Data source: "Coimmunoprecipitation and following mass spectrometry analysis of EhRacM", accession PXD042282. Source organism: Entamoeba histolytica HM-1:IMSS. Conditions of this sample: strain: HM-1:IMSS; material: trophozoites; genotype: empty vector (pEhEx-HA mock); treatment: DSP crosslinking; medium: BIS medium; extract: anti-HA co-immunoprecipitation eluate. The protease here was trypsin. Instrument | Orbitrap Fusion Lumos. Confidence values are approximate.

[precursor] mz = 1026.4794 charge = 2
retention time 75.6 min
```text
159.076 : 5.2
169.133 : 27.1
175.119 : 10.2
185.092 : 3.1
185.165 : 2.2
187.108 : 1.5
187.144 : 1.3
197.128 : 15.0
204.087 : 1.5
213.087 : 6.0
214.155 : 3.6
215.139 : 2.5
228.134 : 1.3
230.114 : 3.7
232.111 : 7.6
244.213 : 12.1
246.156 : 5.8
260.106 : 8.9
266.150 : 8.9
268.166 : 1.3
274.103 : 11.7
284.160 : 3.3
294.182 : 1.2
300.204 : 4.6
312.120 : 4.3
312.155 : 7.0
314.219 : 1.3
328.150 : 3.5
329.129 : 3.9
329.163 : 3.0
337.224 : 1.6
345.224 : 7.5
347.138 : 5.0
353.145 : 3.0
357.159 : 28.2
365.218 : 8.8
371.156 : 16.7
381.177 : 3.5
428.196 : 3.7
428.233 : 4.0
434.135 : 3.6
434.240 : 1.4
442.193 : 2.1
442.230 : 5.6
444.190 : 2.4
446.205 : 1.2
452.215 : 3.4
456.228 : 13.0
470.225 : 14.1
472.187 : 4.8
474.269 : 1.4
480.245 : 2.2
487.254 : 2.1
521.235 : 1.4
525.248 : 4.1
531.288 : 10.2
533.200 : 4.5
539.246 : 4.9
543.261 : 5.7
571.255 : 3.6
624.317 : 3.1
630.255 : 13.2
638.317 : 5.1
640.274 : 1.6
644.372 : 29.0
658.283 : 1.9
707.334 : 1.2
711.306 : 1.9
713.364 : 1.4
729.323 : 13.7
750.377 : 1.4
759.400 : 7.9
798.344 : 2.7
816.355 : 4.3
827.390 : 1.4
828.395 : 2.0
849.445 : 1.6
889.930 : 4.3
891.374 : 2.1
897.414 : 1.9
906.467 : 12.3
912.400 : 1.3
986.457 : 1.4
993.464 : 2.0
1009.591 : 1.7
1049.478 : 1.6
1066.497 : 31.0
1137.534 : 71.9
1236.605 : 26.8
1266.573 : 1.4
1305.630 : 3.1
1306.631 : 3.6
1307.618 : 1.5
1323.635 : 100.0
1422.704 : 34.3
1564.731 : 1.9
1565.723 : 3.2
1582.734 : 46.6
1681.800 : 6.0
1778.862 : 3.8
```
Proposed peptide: SADPVC[+57.0215]VSVAC[+57.0215]FDLGEVAR (prob. 99%)
Mods: carbamidomethylation on C6 and carbamidomethylation on C11
Chemical formula: C86H138N24O30S2
Monoisotopic mass: 2050.9452 Da
Mass error: -0.5 ppm
Share of listed intensity explained: 82%
Cleavages seen: 17 of 18
Protein match: V-type proton ATPase subunit H (EHI_068750, C4LU65)
Neutral mass: 2050.944 Da
Order not fixed by the main ion series: S1-A2
Matched peaks:
y12: 1323.635
y10: 1137.534
y14: 1582.734
y13: 1422.704
y9: 1066.497
y6: 644.372
PVC[+57.0215] internal: 357.159
PV-CO internal: 169.133
y11: 1236.605
b4: 371.156
PV internal: 197.128
b5: 470.225
b7: 729.323
b6: 630.255
PVC[+57.0215]V internal: 456.228
y8: 906.467
b3: 274.103
y5: 531.288
y1: 175.119
VC[+57.0215] internal: 260.106
y7: 759.400
VC[+57.0215]-CO internal: 232.111
y3: 345.224
DPV internal: 312.155
y15: 1681.800
DP internal: 213.087
y2: 246.156
PVC[+57.0215]VS internal: 543.261
a5: 442.230
b2: 159.076
C[+57.0215]VS internal: 347.138
DPVC[+57.0215] internal: 472.187
y16^2: 889.930
b8: 816.355
C[+57.0215]VS-H2O internal: 329.129
y16: 1778.862
y12-H2O isotope: 1306.631
b5-H2O: 452.215
y14-H2O isotope: 1565.723
DP-CO internal: 185.092
y12-H2O: 1305.630
b4-H2O: 353.145
b8-H2O: 798.344
b9-H2O: 897.414
b7-H2O: 711.306
y14-H2O: 1564.731
y9-NH3: 1049.478
VS internal: 187.108
b10: 986.457
y4: 474.269
VC[+57.0215]VS internal: 446.205